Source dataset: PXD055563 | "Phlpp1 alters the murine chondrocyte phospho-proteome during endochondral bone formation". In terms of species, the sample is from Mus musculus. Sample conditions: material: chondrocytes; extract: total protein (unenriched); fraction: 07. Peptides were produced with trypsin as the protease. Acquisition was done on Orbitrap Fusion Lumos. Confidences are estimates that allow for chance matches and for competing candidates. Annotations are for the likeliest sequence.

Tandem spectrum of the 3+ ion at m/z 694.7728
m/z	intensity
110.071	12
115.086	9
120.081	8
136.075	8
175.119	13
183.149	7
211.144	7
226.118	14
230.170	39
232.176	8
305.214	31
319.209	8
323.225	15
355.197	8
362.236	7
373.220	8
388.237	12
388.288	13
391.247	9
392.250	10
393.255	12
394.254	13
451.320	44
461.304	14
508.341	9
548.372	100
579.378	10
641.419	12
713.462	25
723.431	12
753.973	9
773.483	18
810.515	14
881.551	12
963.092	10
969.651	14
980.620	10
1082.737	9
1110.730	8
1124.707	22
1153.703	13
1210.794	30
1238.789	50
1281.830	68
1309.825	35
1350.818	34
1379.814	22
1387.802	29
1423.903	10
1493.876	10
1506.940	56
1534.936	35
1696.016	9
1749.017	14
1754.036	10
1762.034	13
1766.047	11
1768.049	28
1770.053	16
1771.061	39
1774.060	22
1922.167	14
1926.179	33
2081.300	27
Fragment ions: 451.320 = y(1) +K[+304.2071], 548.372 = y(2) +P, 773.483 = y(4) +PQ, 362.236 = b(1) +[+304.2071]-G, 461.304 = b(2) +V, 1110.730 = b(8), 1238.789 = b(9) +Q, 1309.825 = b(10) +A, 1534.936 = b(12) +PQ, 713.462 = b(4)-17, 810.515 = b(5)-17, 881.551 = b(6)-17, 980.620 = b(7)-17, 1082.737 = a(8), 1210.794 = a(9), 1281.830 = a(10), 1506.940 = a(12), 305.214 = tag ion
Rank 1: [+304.2071]-GVLRPAVLQAPQPK[+304.2071]
Probability correct: 0.99
Chemical formula: C83[13C]14H166N22[15N]4O23 | Calculated mass: 2081.2970 Da | Precursor mass error: -0.2 ppm | Explained intensity: 45% | Backbone bonds with an ion: 7 of 13 | Order taken from the database: L3-L8, P11-Q12